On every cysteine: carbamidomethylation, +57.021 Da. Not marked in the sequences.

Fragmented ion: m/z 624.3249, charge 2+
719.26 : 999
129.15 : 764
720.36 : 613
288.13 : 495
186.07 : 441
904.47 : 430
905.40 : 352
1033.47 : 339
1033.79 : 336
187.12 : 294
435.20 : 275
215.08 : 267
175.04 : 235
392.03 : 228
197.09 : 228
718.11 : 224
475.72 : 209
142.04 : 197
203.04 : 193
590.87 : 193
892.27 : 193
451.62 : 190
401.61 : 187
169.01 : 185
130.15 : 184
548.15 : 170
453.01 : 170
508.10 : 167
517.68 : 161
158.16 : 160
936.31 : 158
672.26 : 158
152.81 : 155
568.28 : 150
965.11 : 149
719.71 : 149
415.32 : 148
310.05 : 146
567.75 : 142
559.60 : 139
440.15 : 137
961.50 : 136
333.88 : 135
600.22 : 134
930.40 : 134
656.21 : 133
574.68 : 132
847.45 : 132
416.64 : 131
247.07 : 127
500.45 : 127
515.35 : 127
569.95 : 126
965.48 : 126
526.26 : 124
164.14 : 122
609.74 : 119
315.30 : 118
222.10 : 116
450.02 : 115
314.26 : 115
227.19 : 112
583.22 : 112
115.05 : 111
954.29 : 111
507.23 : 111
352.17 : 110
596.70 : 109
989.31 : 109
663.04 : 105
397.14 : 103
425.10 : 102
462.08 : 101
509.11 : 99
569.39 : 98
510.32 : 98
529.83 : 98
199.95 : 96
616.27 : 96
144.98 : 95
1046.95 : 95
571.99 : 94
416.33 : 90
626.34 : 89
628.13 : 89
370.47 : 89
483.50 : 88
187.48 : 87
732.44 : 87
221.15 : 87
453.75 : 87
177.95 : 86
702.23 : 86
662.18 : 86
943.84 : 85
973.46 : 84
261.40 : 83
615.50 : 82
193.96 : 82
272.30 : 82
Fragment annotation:
175.04 y(1)
288.13 y(2)
548.15 y(4)
719.26 y(6)
847.45 y(7)
904.47 y(8)
1033.47 y(9)
215.08 b(2)
702.23 y(6)-NH3
197.09 b(2)-H2O
568.28 b(6)-H2O
615.50 p-H2O^2
Best candidate: LTEGKGNMELR - almost certain
Modifications: none; Theoretical neutral mass: 1246.6340 Da; From protein: Apolipoprotein M (Apom, Q9Z1R3); Location: 104-114

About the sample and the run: The sample analysed here came from Mus musculus. Proteins were cut into peptides with trypsin. Low-resolution MS/MS; allow 0.5 m/z on fragment masses.